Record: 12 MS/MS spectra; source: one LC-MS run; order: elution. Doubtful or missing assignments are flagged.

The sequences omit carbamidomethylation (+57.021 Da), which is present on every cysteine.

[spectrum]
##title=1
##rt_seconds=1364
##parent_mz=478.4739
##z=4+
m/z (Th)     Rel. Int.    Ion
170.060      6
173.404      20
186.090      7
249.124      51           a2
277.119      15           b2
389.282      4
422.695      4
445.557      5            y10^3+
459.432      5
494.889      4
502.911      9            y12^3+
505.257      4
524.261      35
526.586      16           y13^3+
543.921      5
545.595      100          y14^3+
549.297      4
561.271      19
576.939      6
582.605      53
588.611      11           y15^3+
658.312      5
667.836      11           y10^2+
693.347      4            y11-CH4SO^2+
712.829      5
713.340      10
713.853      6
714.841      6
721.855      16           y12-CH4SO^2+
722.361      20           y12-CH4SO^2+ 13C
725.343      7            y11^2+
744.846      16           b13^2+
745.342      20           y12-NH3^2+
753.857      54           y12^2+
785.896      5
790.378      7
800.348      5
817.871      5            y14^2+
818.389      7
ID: FEGAGDEEMRRPLM[+15.9949]EK
Match confidence: 0.85
Runners-up: FEGAGDEEM[+15.9949]RRPLMEK (prob. 0.05)
The doubt is over which residue is modified.
PTMs: oxidation on M14 | Intensity explained: 61% | Bonds covered: 7 of 15

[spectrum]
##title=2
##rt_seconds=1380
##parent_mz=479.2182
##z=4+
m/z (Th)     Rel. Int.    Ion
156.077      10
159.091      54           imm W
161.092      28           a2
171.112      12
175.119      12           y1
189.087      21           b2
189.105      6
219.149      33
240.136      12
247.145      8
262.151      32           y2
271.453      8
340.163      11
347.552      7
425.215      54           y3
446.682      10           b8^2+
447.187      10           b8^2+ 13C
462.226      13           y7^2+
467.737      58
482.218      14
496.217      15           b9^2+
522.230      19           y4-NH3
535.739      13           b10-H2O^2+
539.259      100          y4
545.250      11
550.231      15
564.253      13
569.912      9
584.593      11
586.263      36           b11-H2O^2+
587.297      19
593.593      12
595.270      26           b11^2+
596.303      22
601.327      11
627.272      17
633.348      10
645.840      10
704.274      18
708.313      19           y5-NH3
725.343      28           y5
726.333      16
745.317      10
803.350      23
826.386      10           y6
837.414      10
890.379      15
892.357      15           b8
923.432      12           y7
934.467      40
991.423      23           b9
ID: TSADNQ[+0.9840]HHVPTWNYSR
Match confidence: 0.50
Runners-up: TSADN[+0.9840]QHHVPTWNYSR (prob. 0.45)
The doubt is over which residue is modified.

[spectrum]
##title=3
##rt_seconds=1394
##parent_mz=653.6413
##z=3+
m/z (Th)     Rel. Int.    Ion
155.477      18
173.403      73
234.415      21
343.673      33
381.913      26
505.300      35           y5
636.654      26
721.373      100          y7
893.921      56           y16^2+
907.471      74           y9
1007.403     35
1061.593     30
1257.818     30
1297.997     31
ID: ATNYSHNYTSVSEGLTSK
Match confidence: 0.60

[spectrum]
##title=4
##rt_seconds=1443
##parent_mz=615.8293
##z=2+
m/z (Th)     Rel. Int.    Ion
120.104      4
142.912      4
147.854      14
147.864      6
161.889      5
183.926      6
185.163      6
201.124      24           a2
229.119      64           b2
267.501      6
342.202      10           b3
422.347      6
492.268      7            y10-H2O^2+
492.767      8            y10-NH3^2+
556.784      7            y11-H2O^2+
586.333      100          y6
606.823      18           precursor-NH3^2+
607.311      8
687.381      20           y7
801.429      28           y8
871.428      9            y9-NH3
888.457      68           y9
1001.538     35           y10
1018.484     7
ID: VELSNTPGSLGR with an M+1 precursor
Match confidence: 0.90
PTMs: none | Intensity explained: 85% | Bonds covered: 5 of 11

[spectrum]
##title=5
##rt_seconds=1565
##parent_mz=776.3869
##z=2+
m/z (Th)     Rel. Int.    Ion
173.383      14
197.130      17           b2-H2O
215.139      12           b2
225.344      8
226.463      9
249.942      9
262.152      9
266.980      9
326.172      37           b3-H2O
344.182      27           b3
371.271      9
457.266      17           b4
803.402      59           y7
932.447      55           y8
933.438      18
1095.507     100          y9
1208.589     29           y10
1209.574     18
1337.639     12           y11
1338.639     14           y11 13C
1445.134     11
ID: ITQ[+0.9840]IYEGTNQ[+0.9840]VQR
Match confidence: 0.35
Runners-up: ITQ[+0.9840]IYEGTN[+0.9840]QVQR (prob. 0.30); ITQ[+0.9840]IYEGTNQVQ[+0.9840]R (prob. 0.25)
The doubt is over which residue is modified.

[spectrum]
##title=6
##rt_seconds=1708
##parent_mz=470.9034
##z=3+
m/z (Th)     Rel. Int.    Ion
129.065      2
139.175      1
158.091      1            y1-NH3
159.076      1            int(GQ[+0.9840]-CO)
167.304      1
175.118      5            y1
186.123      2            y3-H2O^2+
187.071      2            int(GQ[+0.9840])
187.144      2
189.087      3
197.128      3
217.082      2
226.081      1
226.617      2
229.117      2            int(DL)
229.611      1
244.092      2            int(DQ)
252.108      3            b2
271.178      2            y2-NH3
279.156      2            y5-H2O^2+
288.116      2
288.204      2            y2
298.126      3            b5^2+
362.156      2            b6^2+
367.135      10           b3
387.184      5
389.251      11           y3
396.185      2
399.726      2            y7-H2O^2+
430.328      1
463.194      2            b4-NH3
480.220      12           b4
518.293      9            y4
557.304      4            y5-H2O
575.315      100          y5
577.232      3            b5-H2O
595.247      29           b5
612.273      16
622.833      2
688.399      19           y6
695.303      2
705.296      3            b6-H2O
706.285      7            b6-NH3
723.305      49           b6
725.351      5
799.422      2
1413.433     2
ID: HNDLDQIGQ[+0.9840]TLR
Match confidence: 0.99
PTMs: deamidation on Q9 | Intensity explained: 83% | Bonds covered: 10 of 11

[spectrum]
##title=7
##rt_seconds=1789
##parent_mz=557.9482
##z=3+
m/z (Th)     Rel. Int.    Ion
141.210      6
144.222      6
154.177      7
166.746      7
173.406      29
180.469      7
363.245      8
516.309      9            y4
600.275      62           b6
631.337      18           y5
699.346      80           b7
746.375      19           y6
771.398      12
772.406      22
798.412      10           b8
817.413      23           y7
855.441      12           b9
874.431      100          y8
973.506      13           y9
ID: REAGADVVGADDLVER
Match confidence: 0.90
PTMs: none | Intensity explained: 77% | Bonds covered: 7 of 15

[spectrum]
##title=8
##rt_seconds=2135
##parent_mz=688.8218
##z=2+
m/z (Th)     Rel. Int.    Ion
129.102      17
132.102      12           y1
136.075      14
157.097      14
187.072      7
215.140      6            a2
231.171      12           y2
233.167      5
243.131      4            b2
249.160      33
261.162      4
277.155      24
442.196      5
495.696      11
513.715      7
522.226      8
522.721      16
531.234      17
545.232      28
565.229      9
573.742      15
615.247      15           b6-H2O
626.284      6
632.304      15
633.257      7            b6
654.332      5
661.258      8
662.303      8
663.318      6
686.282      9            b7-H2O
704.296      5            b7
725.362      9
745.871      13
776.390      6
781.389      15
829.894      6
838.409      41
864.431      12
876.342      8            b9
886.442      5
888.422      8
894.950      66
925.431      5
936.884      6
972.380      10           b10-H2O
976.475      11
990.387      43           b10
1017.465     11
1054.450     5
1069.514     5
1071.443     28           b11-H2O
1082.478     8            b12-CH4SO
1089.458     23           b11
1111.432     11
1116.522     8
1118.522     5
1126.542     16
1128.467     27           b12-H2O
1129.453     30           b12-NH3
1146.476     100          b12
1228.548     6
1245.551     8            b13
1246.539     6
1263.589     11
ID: ELGEGM[+15.9949]AGDNVGVL
Match confidence: 0.99
PTMs: oxidation on M6 | Intensity explained: 38% | Bonds covered: 8 of 13

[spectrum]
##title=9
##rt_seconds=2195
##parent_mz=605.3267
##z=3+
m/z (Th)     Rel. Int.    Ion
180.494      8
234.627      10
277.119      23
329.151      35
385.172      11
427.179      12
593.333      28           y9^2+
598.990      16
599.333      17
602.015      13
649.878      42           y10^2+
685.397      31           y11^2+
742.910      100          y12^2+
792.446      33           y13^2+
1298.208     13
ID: Q[+0.9840]TVDALQLEIQ[+0.9840]ELRR
Match confidence: 0.45
Runners-up: Q[+0.9840]TVDALQ[+0.9840]LEIQELRR (prob. 0.45)
The doubt is over which residue is modified.

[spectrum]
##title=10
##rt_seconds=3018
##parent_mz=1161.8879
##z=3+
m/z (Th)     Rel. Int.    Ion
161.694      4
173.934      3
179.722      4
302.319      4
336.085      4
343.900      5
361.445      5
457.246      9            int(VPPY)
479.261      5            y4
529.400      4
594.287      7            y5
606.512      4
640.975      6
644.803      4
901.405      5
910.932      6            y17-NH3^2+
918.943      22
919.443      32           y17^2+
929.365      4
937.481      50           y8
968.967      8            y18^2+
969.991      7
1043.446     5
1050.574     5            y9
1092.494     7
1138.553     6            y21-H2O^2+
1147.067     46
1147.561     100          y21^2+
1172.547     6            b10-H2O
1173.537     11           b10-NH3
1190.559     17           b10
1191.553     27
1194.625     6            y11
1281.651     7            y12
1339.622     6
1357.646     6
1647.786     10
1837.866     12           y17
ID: EN[+0.9840]DLLNLYDVPPYVPNTQ[+0.9840]DSGSIPFVDFANK
Match confidence: 0.20
Runners-up: ENDLLN[+0.9840]LYDVPPYVPNTQ[+0.9840]DSGSIPFVDFANK (prob. 0.20); EN[+0.9840]DLLNLYDVPPYVPN[+0.9840]TQDSGSIPFVDFANK (prob. 0.15); ENDLLN[+0.9840]LYDVPPYVPN[+0.9840]TQDSGSIPFVDFANK (prob. 0.15)
The doubt is over which residue is modified.

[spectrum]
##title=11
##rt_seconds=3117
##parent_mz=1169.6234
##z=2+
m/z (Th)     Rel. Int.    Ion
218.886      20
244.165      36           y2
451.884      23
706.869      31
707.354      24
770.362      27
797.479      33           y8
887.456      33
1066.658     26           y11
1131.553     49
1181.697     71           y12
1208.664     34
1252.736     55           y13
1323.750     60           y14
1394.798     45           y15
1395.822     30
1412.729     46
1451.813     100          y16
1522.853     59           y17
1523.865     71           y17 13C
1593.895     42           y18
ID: VVGSMAAEAAGAAAN[+0.9840]GLVVANGVIPK
Match confidence: 0.90
PTMs: deamidation on N15 | Intensity explained: 65% | Bonds covered: 10 of 25

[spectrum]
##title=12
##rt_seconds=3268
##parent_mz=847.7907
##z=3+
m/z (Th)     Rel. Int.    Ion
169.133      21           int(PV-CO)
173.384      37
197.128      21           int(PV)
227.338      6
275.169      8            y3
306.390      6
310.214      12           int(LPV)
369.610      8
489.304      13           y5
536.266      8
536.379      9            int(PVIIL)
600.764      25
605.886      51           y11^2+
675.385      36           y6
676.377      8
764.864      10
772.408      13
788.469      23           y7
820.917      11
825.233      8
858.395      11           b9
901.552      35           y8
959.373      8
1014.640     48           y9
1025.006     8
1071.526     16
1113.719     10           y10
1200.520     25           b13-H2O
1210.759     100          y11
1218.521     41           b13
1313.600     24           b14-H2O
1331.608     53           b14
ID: TN[+0.9840]GQQGGTLSDTGLPVIILWTLGAK
Match confidence: 0.65
Runners-up: TNGQQ[+0.9840]GGTLSDTGLPVIILWTLGAK (prob. 0.10); TNGQ[+0.9840]QGGTLSDTGLPVIILWTLGAK (prob. 0.10)
The doubt is over which residue is modified.

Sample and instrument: The biological material was derived from Ferrimicrobium acidiphilum DSM 19497. Sample details: strain: DSM 19497; material: cells. The digesting enzyme was trypsin. These are HCD spectra acquired on Orbitrap Fusion.